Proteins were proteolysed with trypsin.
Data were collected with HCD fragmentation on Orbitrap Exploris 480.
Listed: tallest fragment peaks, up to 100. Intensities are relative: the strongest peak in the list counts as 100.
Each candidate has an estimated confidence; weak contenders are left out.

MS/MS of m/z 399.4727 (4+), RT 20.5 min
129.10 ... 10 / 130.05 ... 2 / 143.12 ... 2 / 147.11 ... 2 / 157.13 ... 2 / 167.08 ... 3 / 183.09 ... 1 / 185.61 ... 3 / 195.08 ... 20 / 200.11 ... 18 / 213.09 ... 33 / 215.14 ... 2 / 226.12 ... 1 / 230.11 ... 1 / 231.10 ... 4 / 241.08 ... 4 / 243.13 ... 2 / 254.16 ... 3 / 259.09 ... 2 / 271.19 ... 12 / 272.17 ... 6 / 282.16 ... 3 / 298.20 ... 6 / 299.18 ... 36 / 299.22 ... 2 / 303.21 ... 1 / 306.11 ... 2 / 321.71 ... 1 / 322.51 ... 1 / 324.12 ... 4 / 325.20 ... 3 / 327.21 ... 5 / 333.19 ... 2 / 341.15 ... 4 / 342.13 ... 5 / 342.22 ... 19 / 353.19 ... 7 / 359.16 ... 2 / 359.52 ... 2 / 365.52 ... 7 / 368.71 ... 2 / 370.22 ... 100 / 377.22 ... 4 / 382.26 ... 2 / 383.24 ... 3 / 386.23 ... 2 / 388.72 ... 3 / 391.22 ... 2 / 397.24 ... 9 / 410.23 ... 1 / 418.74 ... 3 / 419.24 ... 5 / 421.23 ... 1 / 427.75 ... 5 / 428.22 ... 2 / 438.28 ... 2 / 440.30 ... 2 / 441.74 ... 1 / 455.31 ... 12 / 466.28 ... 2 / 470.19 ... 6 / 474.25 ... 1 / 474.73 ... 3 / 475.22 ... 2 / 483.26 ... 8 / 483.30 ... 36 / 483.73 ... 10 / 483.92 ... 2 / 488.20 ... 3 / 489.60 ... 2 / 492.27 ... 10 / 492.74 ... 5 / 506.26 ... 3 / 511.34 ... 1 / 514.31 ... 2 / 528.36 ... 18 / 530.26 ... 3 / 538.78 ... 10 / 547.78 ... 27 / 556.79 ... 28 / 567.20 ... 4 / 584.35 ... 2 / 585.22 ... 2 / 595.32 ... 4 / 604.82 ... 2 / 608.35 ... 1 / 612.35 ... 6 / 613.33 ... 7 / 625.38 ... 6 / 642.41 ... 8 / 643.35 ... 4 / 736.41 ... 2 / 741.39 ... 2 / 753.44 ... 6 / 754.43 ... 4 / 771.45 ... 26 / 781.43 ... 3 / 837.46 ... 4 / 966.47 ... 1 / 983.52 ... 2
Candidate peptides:
  RQVVEAAQAPIQER | 0.70
Measured neutral mass: 1593.862 Da
Annotated peaks:
y(7)^2 421.23
y(9) +AA 983.52
y(9)^2 492.27
y(10)^2 +E 556.79
b(4) 483.30
b(5) +E 612.35
b(7) +AA 754.43
b(8)^2 +Q 441.74
y(9)-H2O^2 483.26
y(10)-H2O^2 547.78
b(4)-NH3 466.28
b(5)-NH3 595.32
b(6)-H2O^2 333.19
b(7)-H2O 736.41
b(7)-H2O^2 368.71
a(4) 455.31
a(5) 584.35